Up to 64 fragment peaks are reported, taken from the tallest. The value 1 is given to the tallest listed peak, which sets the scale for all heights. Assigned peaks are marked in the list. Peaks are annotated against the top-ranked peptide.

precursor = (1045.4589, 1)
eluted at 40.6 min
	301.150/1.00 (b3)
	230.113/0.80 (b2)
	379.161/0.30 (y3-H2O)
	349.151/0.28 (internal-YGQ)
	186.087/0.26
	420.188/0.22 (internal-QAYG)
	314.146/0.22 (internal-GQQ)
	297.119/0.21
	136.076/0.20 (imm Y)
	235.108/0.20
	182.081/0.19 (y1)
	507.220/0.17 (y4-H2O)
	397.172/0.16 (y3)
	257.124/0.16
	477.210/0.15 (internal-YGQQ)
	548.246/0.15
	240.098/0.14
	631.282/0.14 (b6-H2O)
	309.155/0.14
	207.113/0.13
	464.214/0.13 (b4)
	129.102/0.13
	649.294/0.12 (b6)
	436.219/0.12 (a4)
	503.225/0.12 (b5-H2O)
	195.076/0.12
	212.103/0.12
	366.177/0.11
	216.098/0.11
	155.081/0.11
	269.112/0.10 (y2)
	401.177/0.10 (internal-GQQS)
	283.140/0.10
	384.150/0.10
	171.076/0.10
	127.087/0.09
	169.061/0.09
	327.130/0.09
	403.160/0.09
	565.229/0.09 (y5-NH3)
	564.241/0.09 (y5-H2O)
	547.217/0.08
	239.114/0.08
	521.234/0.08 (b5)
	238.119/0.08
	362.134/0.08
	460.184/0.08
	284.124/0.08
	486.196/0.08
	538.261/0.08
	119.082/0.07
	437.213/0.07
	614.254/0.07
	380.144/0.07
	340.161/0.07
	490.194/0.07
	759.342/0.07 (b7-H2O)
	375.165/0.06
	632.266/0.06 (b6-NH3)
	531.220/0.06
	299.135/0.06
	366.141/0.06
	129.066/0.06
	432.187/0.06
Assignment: TQAYGQQSY - 99%
Mods: none
Molecular formula: C45H64N12O17
Error: +0.4 ppm
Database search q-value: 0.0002
Protein match: RNA-binding protein EWS (EWSR1, Q01844)
Location: 33-41
Residues whose order the peaks leave open: T1-Q2

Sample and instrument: The material is from Homo sapiens. The sample: extract: HLA-I bound peptides (immunoprecipitation). No digest: the peptides were measured without adding a protease. Mass spectrometer: Orbitrap Fusion Lumos. Fragmentation method: HCD.